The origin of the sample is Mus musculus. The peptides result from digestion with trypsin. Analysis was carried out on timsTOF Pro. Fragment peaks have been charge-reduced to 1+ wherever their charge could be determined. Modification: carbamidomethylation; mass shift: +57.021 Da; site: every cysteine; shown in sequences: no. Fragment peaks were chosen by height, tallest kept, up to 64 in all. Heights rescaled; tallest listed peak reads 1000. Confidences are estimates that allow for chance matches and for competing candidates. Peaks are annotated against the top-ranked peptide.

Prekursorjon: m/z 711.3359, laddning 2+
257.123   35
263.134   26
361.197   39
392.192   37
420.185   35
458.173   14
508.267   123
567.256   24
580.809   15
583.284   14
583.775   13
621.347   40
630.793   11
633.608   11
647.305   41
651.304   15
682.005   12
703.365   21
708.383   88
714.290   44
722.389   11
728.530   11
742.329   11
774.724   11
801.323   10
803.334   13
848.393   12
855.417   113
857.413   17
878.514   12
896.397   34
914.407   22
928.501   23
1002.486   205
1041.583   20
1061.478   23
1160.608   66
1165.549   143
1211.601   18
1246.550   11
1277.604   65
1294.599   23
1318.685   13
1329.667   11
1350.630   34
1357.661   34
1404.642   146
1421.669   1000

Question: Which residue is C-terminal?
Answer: Arginine, written R.

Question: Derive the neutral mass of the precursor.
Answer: From (m/z − 1.00728) × 2 we get 1420.657 Da.

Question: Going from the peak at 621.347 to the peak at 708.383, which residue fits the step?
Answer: Between the peaks lies a gap of 87.036, matching serine (S), for which the residue mass is 87.032.

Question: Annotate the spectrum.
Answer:
mz,ion
361.197,y2 +WR
508.267,y3 +F
621.347,y4 +I
708.383,y5 +S
855.417,y6 +M(ox)
1002.486,y7 +F
1165.549,y8 +Y
583.284,y8++
647.305,y9++ +Q
1350.630,y10 +G
257.123,b3 +AGQ
420.185,b4 +Y
567.256,b5 +F
714.290,b6 +M(ox)
801.323,b7 +S
914.407,b8 +I
1061.478,b9 +F
896.397,b8-H2O
392.192,a4
1421.669,prec
458.173,internal-YFM(ox)

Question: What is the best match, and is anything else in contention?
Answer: AGQYFM(ox)SIFWR
Est. probability: 99%

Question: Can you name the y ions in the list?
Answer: y2, y3, y4, y5, y6, y7, y8, y9 and y10.